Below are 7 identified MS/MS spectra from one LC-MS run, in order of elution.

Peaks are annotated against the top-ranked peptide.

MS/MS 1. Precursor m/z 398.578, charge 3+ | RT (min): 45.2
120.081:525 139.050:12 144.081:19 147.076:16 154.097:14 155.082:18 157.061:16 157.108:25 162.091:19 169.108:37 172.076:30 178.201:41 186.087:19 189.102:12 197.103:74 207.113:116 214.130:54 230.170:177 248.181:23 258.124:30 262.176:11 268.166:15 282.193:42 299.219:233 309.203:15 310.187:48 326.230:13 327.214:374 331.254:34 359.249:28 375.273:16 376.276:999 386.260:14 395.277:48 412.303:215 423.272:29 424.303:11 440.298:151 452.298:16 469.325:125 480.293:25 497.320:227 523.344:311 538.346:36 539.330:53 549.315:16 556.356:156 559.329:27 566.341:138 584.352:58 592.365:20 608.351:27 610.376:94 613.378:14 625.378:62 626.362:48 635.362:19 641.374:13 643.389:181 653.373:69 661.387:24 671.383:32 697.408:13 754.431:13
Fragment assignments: 376.276 is y1 +K[+229.1629] | 523.344 is y2 +F | 262.176 is y2^2+ | 610.376 is y3 +S | 697.408 is y4 +S | 754.431 is y5 +G | 214.130 is b2 +RG | 327.214 is b3 +L | 440.298 is b4 +L | 497.320 is b5 +G | 584.352 is b6 +S | 671.383 is b7 +S | 359.249 is y1-NH3 | 592.365 is y3-H2O | 197.103 is b2-NH3 | 309.203 is b3-H2O | 310.187 is b3-NH3 | 423.272 is b4-NH3 | 480.293 is b5-NH3 | 566.341 is b6-H2O | 653.373 is b7-H2O | 299.219 is a3 | 412.303 is a4 | 469.325 is a5 | 556.356 is a6 | 643.389 is a7 | 120.081 is imm. F | 230.170 is whole tag
Potential peptides: {"RGLLGSSFK[+229.1629]": "99%"}
Backbone bonds with an ion: 7 of 8
Residues whose order the peaks leave open: R1-G2

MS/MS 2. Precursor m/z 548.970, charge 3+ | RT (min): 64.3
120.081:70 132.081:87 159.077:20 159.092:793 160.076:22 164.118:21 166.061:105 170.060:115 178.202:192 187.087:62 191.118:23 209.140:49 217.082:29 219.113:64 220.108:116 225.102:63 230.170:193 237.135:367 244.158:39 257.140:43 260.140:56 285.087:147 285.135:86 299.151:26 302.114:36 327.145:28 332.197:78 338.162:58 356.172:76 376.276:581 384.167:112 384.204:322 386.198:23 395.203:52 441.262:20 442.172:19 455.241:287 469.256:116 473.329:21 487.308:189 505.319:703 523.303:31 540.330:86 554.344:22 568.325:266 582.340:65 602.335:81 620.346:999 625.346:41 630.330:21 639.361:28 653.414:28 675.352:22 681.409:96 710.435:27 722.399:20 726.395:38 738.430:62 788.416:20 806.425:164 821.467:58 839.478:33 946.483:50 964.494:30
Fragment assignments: 376.276 is y1 +K[+229.1629] | 505.319 is y2 +E | 620.346 is y3 +D | 806.425 is y4 +W | 964.494 is y6 +GT | 237.135 is b2 +VH | 384.204 is b3 +F | 455.241 is b4 +A | 568.325 is b5 +L | 681.409 is b6 +L | 738.430 is b7 +G | 839.478 is b8 +T | 487.308 is y2-H2O | 244.158 is y2-H2O^2+ | 602.335 is y3-H2O | 788.416 is y4-H2O | 395.203 is y4-NH3^2+ | 946.483 is y6-H2O | 821.467 is b8-H2O | 209.140 is a2 | 540.330 is a5 | 653.414 is a6 | 710.435 is a7 | 159.077 is internal GT | 191.118 is internal FA-CO | 219.113 is internal FA | 257.140 is internal HF-CO | 285.135 is internal HF | 302.114 is internal WD | 332.197 is internal FAL | 356.172 is internal HFA | 469.256 is internal HFAL | 120.081 is imm. F | 159.092 is imm. W | 230.170 is whole tag
Potential peptides: {"VHFALLGTWDEK[+229.1629]": "99%"}
Backbone bonds with an ion: 10 of 11
Residues whose order the peaks leave open: V1-H2

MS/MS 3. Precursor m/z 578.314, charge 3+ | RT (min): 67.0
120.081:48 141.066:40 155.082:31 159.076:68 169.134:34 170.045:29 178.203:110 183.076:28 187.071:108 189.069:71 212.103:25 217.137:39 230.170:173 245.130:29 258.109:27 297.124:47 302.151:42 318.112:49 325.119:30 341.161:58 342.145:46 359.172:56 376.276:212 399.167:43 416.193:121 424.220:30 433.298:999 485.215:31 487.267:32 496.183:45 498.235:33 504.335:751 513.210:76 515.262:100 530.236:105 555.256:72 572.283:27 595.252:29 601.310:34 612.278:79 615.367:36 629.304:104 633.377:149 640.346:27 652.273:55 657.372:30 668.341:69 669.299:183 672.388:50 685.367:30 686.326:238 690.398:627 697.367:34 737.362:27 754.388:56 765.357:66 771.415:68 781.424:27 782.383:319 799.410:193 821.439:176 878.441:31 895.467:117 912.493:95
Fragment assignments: 376.276 is y1 +K[+229.1629] | 433.298 is y2 +G | 504.335 is y3 +A | 633.377 is y4 +E | 690.398 is y5 +G | 821.439 is y6 +M | 212.103 is b2 +NP | 359.172 is b3 +F | 416.193 is b4 +G | 530.236 is b5 +N | 629.304 is b6 +V | 686.326 is b7 +G | 799.410 is b8 +L | 912.493 is b9 +L | 615.367 is y4-H2O | 672.388 is y5-H2O | 341.161 is b3-H2O | 342.145 is b3-NH3 | 399.167 is b4-NH3 | 513.210 is b5-NH3 | 612.278 is b6-NH3 | 669.299 is b7-NH3 | 782.383 is b8-NH3 | 895.467 is b9-NH3 | 601.310 is a6 | 771.415 is a8 | 159.076 is internal GE-CO | 187.071 is internal GE | 189.069 is internal MG | 245.130 is internal PF | 258.109 is internal GEA | 302.151 is internal PFG | 318.112 is internal MGE | 515.262 is internal PFGNV | 572.283 is internal PFGNVG | 120.081 is imm. F | 230.170 is whole tag
Potential peptides: {"NPFGNVGLLMGEAGK[+229.1629]": "99%"}
Backbone bonds with an ion: 13 of 14
Residues whose order the peaks leave open: N1-P2

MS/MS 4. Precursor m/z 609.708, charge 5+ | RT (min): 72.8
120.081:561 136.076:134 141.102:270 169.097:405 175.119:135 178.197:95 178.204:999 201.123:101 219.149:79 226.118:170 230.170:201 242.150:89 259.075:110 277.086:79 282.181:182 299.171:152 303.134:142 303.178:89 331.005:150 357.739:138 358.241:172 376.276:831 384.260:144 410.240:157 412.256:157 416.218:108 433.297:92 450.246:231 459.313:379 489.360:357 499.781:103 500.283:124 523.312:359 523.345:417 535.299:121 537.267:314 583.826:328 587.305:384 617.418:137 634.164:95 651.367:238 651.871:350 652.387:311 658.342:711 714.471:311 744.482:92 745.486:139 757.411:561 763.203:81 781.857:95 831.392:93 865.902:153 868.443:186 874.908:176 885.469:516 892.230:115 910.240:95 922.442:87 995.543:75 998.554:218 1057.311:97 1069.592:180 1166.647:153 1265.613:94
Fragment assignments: 376.276 is y1 +K[+229.1629] | 523.312 is y2 +M[+15.9949] | 1265.613 is b11 | 781.857 is b13^2+ +HC[+57.0215] | 831.392 is b14^2+ +V | 874.908 is b15^2+ +S | 459.313 is y2-CH4SO | 303.178 is y3-NH3^2+ | 865.902 is b15-H2O^2+ | 922.442 is b16-H2O^2+ | 201.123 is a2 | 120.081 is imm. F | 230.170 is whole tag
Potential peptides: {"LDGQDHPLEIFHC[+57.0215]VSLMTLDTVM[+15.9949]K[+229.1629]": "85%"}
Backbone bonds with an ion: 6 of 23
Residues whose order the peaks leave open: L1-F11, H12-C13, L16-V22

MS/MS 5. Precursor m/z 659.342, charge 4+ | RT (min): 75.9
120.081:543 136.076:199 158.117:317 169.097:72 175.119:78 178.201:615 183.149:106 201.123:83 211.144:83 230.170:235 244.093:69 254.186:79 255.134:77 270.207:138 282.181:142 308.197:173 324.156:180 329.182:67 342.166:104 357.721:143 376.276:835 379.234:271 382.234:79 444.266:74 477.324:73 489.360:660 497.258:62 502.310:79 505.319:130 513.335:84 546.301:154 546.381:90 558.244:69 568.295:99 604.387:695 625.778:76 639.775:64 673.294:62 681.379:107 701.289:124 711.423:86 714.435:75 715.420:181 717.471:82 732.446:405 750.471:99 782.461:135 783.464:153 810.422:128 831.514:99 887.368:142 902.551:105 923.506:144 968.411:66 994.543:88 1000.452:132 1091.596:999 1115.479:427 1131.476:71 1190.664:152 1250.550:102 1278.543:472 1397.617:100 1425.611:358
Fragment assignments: 376.276 is y1 +K[+229.1629] | 489.360 is y2 +L | 604.387 is y3 +D | 732.446 is y4 +Q | 831.514 is y5 +V | 902.551 is y6 +A | 701.289 is b6 | 887.368 is b7 +W | 1000.452 is b8 +L | 1115.479 is b9 +D | 558.244 is b9^2+ | 1278.543 is b10 +Y | 639.775 is b10^2+ | 1425.611 is b11 +F | 714.435 is y4-H2O | 715.420 is y4-NH3 | 357.721 is y4-H2O^2+ | 673.294 is a6 | 1250.550 is a10 | 1397.617 is a11 | 183.149 is internal PL-CO | 211.144 is internal PL | 244.093 is internal QD | 282.181 is internal PLA | 308.197 is internal PPL | 379.234 is internal PPLA | 120.081 is imm. F | 136.076 is imm. Y | 230.170 is whole tag
Potential peptides: {"FSEAEHWLDYFPPLAVQDLK[+229.1629]": "99%"}
Backbone bonds with an ion: 12 of 19
Residues whose order the peaks leave open: F1-H6, P12-L14

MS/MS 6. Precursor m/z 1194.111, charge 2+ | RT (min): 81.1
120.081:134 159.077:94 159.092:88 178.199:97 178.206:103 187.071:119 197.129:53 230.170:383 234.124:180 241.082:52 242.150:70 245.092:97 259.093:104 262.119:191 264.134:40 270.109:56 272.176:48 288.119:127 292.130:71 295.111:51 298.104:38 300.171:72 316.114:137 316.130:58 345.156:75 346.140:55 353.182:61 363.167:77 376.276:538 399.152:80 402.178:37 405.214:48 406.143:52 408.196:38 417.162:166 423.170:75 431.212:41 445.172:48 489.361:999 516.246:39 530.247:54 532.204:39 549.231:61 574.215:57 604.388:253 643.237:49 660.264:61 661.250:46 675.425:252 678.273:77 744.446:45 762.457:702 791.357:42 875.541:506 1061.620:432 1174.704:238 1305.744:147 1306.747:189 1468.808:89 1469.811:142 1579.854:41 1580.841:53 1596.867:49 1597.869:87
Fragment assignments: 376.276 is y1 +K[+229.1629] | 489.361 is y2 +L | 604.388 is y3 +D | 675.425 is y4 +A | 762.457 is y5 +S | 875.541 is y6 +L | 1061.620 is y7 +W | 1174.704 is y8 +L | 1305.744 is y9 +M | 1468.808 is y10 +Y | 1596.867 is y11 +Q | 262.119 is b2 +NF | 363.167 is b3 +T | 549.231 is b5 +GE | 678.273 is b6 +E | 791.357 is b7 +I | 744.446 is y5-H2O | 1579.854 is y11-NH3 | 245.092 is b2-NH3 | 345.156 is b3-H2O | 346.140 is b3-NH3 | 402.178 is b4-H2O | 532.204 is b5-NH3 | 660.264 is b6-H2O | 661.250 is b6-NH3 | 234.124 is a2 | 159.077 is internal TG | 187.071 is internal GE | 241.082 is internal EE-H2O | 242.150 is internal IQ | 259.093 is internal EE | 264.134 is internal QY-CO | 270.109 is internal TGE-H2O | 272.176 is internal LW-CO | 288.119 is internal TGE | 292.130 is internal QY | 295.111 is internal YM | 298.104 is internal GEE-H2O | 300.171 is internal LW | 316.114 is internal GEE | 405.214 is internal IQY | 408.196 is internal YML | 417.162 is internal TGEE | 423.170 is internal QYM | 431.212 is internal MLW | 120.081 is imm. F | 159.092 is imm. W | 230.170 is whole tag | 1306.747 is y9 M+1 | 1469.811 is y10 M+1 | 1597.869 is y11 M+1
Potential peptides: {"NFTGEEIQYMLWLSADLK[+229.1629]": "99%"}
Backbone bonds with an ion: 15 of 17
Residues whose order the peaks leave open: N1-F2, G4-E5

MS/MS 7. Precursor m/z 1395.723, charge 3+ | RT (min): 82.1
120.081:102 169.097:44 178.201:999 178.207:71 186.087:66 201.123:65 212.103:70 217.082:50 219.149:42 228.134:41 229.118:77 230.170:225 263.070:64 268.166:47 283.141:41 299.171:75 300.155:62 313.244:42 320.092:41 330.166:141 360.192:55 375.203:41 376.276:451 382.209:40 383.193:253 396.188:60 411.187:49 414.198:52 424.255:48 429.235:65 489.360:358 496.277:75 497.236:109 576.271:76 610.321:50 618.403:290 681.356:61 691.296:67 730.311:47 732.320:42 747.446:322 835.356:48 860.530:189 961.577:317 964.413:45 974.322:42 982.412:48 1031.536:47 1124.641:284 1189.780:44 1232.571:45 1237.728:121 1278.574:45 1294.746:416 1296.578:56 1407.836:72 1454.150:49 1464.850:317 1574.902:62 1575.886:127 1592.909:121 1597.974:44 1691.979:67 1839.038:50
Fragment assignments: 376.276 is y1 +K[+229.1629] | 489.360 is y2 +L | 618.403 is y3 +E | 747.446 is y4 +E | 860.530 is y5 +L | 961.577 is y6 +T | 1124.641 is y7 +Y | 1237.728 is y8 +L | 1294.746 is y9 +G | 1407.836 is y10 +L | 1464.850 is y11 +G | 1592.909 is y12 +Q | 1691.979 is y13 +V | 1839.038 is y14 +F | 217.082 is b2 +TD | 330.166 is b3 +I | 429.235 is b4 +V | 576.271 is b5 +M[+15.9949] | 691.296 is b6 +D | 835.356 is b8 +GS | 982.412 is b9 +F | 1296.578 is b12 +SIN | 1574.902 is y12-H2O | 1575.886 is y12-NH3 | 730.311 is b7-H2O | 964.413 is b9-H2O | 1278.574 is b12-H2O | 169.097 is internal PA | 186.087 is internal GQ | 201.123 is internal SI | 212.103 is internal NP | 228.134 is internal IN | 229.118 is internal DI | 263.070 is internal M[+15.9949]D | 268.166 is internal PAV | 283.141 is internal NPA | 299.171 is internal IGQ | 300.155 is internal IEG | 320.092 is internal M[+15.9949]DG | 375.203 is internal FVQ | 382.209 is internal NPAV | 383.193 is internal PAVD | 414.198 is internal DIGQ | 496.277 is internal PAVDI | 120.081 is imm. F | 230.170 is whole tag
Potential peptides: {"TDIVM[+15.9949]DGSFSINPAVDIGQIEGAFVQGLGLYTLEELK[+229.1629]": "99%"}
Backbone bonds with an ion: 22 of 36
Residues whose order the peaks leave open: T1-D2, G7-S8, S10-N12, P13-A23

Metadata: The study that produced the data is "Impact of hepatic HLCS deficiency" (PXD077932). In terms of species, the sample is from Mus musculus. Experimental condition: run type: fraction series; material: liver; genotype: Hlcs floxed; time: 24 h fasted; tmt mix: eGFP-injected control and iCre-injected Hlcs liver knockout; fraction: 6. Digestion enzyme: trypsin. Instrument: Orbitrap Fusion Lumos (fragmentation by HCD).